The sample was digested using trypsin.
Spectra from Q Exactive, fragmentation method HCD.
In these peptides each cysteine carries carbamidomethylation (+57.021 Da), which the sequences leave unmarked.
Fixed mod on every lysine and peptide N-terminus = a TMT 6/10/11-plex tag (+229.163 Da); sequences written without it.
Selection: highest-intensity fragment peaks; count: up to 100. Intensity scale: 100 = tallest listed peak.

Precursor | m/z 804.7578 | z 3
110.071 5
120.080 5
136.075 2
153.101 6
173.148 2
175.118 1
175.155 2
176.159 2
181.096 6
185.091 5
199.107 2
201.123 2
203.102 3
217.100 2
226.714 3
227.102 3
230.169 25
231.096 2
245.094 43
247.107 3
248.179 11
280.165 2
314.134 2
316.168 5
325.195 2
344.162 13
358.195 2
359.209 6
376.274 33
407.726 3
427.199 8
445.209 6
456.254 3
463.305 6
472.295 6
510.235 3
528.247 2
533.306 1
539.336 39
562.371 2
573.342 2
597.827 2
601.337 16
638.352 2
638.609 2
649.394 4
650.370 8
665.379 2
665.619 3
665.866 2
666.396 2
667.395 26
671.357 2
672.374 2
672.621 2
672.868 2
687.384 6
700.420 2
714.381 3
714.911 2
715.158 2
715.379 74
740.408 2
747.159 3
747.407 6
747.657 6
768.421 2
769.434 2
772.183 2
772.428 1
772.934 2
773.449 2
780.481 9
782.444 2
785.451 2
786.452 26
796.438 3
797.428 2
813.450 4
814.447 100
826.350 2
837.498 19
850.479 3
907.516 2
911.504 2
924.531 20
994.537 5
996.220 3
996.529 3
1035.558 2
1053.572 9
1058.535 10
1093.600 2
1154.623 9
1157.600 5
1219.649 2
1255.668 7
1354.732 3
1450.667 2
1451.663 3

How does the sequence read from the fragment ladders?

For the precursor at m/z 804.7578 in charge state 3+, the neutral mass is 2411.252 Da.

Here is the y series, read from the C-terminus and starting from water plus a proton (19.018):
y1 376.274: +357.256 = K(+229.16)
y2 539.336: +163.062 = Y
y3 667.395: +128.059 = Q
y4 780.481: +113.086 = L/I
y5 837.498: +57.017 = G
y6 924.531: +87.033 = S
y7 1053.572: +129.041 = E
y8 1154.623: +101.051 = T
y9 1255.668: +101.045 = T
y10 1354.732: +99.064 = V
Spacing between the final y ion and MH+: 1057.53 = a stretch that the mass alone does not identify

Here is the b series, read from the N-terminus and starting from a proton (1.007):
b1 359.209: +358.202 = E with the terminal +229.16
b2 472.295: +113.086 = L/I
b3 601.337: +129.042 = E
b4 715.379: +114.042 = N
b5 814.447: +99.068 = V
b6 911.504: +97.057 = P
b7 1058.535: +147.031 = M(+15.99)
b8 1157.600: +99.065 = V

Peptide: ELENVPM[Oxidation]VTTESGLQYK | calculated mass: 2411.266 Da. Telling L from I takes more than these masses.

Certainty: 99%
Labelled peaks:
136.08 Imm-Y
185.09 int TT-H2O
201.12 int VT
203.10 int TT
217.10 int PM[Oxidation]-CO
230.17 cleaved tag
231.10 int TE
245.09 int PM[Oxidation]
247.11 int M[Oxidation]V
344.16 int VPM[Oxidation]
359.21 b1
376.27 y1
445.21 int PM[Oxidation]VT
472.30 b2
539.34 y2
573.34 a3
601.34 b3
650.37 y3-NH3
667.40 y3
687.38 a4
715.38 b4
780.48 y4
786.45 a5
796.44 b5-H2O
797.43 b5-NH3
814.45 b5
837.50 y5
911.50 b6
924.53 y6
994.54 b7-CH4SO
1035.56 y7-H2O
1053.57 y7
1058.54 b7
1093.60 b8-CH4SO
1154.62 y8
1157.60 b8
1255.67 y9
1354.73 y10